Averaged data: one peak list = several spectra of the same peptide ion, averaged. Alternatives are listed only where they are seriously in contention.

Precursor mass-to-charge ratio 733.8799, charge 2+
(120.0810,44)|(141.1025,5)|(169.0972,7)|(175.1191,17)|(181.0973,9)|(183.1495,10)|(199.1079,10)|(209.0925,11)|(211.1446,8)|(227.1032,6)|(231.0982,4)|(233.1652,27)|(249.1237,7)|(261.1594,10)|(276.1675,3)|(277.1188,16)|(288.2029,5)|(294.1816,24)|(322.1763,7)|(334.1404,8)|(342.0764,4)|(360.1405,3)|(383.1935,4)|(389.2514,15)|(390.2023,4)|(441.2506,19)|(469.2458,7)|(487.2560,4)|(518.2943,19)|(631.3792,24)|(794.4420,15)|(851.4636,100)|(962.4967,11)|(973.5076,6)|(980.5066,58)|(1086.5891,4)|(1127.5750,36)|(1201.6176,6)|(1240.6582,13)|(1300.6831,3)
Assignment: EPLFEGYIETLR
Match confidence: very high, 99%
PTMs: none; Monoisotopic mass: 1465.7453 Da; Bonds covered: 10 of 11; Order not shown by the fragments: E1-P2
Fragment annotation: immonium F 120.0810 | y_1 175.1191 | int. PL-CO 183.1495 | a_2 199.1079 | b_2-H2O 209.0925 | int. PL 211.1446 | b_2 227.1032 | int. ET 231.0982 | int. LF-CO 233.1652 | int. FE-CO 249.1237 | int. LF 261.1594 | int. FE 277.1188 | y_2 288.2029 | b_3-H2O 322.1763 | int. FEG 334.1404 | y_3 389.2514 | int. LFE 390.2023 | b_4-H2O 469.2458 | b_4 487.2560 | y_4 518.2943 | y_5 631.3792 | y_6 794.4420 | y_7 851.4636 | y_8-H2O 962.4967 | y_8 980.5066 | y_9 1127.5750 | y_10 1240.6582

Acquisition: Sample organism: Homo sapiens. The fragmentation method was HCD.